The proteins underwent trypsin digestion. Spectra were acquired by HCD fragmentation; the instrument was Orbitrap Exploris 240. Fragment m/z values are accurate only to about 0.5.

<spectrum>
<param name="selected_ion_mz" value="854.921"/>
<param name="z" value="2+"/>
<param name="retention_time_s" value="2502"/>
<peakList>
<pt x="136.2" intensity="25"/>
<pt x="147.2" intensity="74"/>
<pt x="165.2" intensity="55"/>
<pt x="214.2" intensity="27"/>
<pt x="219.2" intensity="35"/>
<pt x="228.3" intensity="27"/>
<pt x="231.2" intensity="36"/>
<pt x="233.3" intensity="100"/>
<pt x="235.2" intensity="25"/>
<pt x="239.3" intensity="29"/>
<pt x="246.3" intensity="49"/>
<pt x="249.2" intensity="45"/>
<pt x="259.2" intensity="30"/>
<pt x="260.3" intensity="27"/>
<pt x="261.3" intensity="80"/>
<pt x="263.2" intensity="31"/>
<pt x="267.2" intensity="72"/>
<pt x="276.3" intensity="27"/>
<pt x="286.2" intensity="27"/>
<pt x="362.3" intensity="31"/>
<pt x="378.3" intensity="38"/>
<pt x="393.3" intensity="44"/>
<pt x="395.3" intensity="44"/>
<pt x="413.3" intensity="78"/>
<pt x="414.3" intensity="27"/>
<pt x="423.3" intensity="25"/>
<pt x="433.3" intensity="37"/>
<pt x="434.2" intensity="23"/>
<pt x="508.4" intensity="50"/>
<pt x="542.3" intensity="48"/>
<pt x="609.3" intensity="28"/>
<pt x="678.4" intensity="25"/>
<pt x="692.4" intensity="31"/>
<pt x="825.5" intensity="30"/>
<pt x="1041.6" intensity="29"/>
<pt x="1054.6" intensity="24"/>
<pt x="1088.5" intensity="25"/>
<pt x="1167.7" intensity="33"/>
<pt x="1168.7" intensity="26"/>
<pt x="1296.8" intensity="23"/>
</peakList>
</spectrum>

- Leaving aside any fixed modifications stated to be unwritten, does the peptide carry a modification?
  None to report.

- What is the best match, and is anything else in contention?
  FQHELNDFGIDFVK (confidence 0.99)

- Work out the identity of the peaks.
  413.3: b3; 147.2: y1; 508.4: y4; 246.3: y2; 542.3: b4; 395.3: b3-H2O; 393.3: y3; 1167.7: y10; 259.2: b2-NH3; 825.5: y7; 228.3: y2-H2O; 414.3: b3 iso1; 276.3: b2; 1168.7: y10 iso1; 678.4: y6; 1088.5: b9; 1054.6: y9; 1296.8: y11

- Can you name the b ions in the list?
  b2, b3, b4 and b9.

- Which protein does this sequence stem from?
  Protein disulfide-isomerase (LOC409911, A0A7M7TFL1), residues 295 to 308.

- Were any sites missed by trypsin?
  None.